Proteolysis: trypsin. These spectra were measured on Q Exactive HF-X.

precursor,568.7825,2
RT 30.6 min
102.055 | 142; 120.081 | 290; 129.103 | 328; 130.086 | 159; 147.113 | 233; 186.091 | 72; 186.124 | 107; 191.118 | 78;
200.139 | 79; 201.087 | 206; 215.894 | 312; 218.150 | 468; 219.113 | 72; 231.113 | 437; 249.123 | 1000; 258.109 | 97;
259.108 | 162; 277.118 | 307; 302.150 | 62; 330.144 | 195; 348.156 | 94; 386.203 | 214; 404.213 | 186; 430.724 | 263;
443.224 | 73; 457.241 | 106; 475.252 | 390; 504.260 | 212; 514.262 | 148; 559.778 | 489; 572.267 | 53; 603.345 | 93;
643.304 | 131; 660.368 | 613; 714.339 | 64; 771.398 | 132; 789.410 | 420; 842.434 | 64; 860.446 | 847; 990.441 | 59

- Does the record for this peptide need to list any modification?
  No, none.

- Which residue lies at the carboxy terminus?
  That is lysine (K).

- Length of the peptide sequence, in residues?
  11 residues.

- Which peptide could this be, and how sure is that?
  EFAEGKAGEAK, probability 99%

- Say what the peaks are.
  a1 (102.055), immonium F (120.081), y1-H2O (129.103), y1-NH3 (130.086), y1 (147.113), internal-GK (186.124), internal-FA-CO (191.118), y2-H2O (200.139), internal-AE (201.087), y2 (218.150), internal-FA (219.113), a2 (249.123), internal-AEG (258.109), b2-H2O (259.108), b2 (277.118), b3-H2O (330.144), b3 (348.156), y4-H2O (386.203), y4 (404.213), y9^2+ (430.724), y5-H2O (457.241), y5 (475.252), y10^2+ (504.260), precursor-H2O^2+ (559.778), y6 (603.345), y7 (660.368), y8-H2O (771.398), y8 (789.410), y9-H2O (842.434), y9 (860.446), b10 (990.441)

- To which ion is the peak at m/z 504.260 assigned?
  What appears at m/z 504.260 is y10^2+, namely the last 10 residues (FAEGKAGEAK), charge 2+.